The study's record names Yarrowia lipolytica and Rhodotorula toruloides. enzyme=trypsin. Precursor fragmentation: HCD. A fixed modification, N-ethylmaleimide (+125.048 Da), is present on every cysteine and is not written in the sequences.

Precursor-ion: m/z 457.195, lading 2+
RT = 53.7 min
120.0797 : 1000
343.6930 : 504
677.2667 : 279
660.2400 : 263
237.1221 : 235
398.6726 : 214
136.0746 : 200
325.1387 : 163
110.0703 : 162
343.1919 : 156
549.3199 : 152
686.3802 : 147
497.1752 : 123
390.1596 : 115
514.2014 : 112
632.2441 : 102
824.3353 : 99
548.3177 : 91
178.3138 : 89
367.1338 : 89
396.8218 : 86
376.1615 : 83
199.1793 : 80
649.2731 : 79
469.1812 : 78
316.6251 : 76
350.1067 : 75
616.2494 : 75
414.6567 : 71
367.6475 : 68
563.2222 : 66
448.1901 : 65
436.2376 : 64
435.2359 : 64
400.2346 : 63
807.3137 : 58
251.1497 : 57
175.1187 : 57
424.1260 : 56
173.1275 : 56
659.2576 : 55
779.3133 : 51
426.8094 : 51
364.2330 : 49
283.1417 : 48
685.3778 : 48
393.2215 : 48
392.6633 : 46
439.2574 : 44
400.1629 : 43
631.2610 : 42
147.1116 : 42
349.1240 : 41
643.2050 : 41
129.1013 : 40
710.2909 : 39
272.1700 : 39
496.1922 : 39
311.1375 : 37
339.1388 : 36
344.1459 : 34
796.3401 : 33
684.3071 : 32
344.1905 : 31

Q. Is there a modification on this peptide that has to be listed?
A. No reportable modification.

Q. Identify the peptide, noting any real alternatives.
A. NDHFYFA [0.90]

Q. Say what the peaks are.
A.
237.12: y2
684.31: y5
367.13: b3
514.20: b4
677.27: b5
339.14: b5++
824.34: b6
349.12: b3-H2O
350.11: b3-NH3
496.19: b4-H2O
497.18: b4-NH3
659.26: b5-H2O
660.24: b5-NH3
807.31: b6-NH3
649.27: a5
796.34: a6
448.19: prec-H2O++
283.14: FY-CO internal
311.14: FY internal
563.22: DHFY internal
110.07: H immonium
120.08: F immonium
136.07: Y immonium

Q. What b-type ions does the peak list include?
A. b3, b4, b5 and b6.